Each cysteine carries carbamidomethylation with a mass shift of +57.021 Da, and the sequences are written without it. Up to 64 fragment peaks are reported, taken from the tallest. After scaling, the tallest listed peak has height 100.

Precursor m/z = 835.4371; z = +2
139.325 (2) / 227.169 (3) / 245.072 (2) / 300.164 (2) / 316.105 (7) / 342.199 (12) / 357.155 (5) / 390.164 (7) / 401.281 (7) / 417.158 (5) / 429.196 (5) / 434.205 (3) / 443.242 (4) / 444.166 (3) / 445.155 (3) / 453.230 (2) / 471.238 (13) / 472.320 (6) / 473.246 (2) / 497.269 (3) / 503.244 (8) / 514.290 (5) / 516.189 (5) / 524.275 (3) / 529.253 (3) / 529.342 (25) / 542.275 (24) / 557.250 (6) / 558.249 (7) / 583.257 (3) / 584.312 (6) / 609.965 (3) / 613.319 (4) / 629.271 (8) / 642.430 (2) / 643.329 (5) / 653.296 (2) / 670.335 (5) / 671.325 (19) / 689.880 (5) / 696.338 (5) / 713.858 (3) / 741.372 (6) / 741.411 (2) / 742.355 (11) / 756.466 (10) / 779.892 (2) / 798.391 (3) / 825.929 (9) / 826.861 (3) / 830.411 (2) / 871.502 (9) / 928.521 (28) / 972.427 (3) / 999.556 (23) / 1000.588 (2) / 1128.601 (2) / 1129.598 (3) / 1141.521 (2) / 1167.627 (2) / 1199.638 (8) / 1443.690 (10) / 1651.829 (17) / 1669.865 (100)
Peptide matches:
1) LLDEAQ(deam)AGDNIGALLR (99%)
Precursor error: -5.2 ppm | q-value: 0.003 | Precursor neutral mass: 1668.860 Da | Order not fixed by the main ion series: L14-R16
What each peak is: y3+ +LLR 401.281, y4+ +A 472.320, y5+ +G 529.342, y6+ +I 642.430, y7+ +N 756.466, y8+ +D 871.502, y9+ +G 928.521, y10+ +A 999.556, y11+ +Q(deam) 1128.601, y12+ +A 1199.638, y14+ +DE 1443.690, b2+ +LL 227.169, b3+ +D 342.199, b4+ +E 471.238, b5+ +A 542.275, b6+ +Q(deam) 671.325, b7+ +A 742.355, b11+ 1141.521, y14-NH3++ 713.858, b4-H2O+ 453.230, b5-H2O+ 524.275, b6-H2O+ 653.296, a6+ 643.329, p+ 1669.865, int LDEA 429.196, int DEAQ(deam) 445.155

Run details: Protein cleavage by trypsin.